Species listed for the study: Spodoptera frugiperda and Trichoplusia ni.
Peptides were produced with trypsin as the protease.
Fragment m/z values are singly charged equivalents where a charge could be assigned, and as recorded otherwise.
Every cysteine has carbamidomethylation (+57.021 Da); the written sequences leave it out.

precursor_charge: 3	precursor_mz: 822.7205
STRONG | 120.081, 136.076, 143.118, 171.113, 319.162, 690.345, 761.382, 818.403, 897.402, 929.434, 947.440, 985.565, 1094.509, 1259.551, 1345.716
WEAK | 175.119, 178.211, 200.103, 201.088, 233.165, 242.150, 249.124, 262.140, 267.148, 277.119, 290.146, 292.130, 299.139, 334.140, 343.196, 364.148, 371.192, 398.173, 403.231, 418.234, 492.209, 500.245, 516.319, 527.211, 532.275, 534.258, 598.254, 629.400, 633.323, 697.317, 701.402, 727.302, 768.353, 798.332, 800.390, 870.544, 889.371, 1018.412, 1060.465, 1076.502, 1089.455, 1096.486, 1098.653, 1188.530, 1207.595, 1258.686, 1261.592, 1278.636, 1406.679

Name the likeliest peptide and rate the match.
  AVAEYYAEYQALFEGAGTNVGDK (very strong)

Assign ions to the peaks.
120.081 is immonium F; 136.076 is immonium Y; 143.118 is a2; 171.113 is b2; 200.103 is int QA; 201.088 is int AE; 242.150 is b3; 249.124 is int FE-CO; 262.140 is y2; 277.119 is int FE; 292.130 is int YQ; 319.162 is y3; 334.140 is int FEG; 343.196 is a4; 371.192 is b4; 398.173 is int YYA; 418.234 is y4; 492.209 is int AEYQ; 527.211 is int AEYY; 532.275 is y5; 534.258 is b5; 633.323 is y6; 690.345 is y7; 697.317 is b6; 761.382 is y8; 768.353 is b7; 800.390 is y9-H2O; 818.403 is y9; 897.402 is b8; 929.434 is y10-H2O; 947.440 is y10; 1060.465 is b9; 1076.502 is y11-H2O; 1094.509 is y11; 1188.530 is b10; 1207.595 is y12; 1259.551 is b11; 1261.592 is y13-NH3; 1278.636 is y13; 1406.679 is y14

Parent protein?
V-type proton ATPase subunit (LOC118273199, A0A2H1VEI1, Spodoptera frugiperda), residues 263 to 285; the same sequence is also encoded elsewhere (other genes: 1).

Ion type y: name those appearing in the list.
y2, y3, y4, y5, y6, y7, y8, y9, y10, y11, y12, y13 and y14.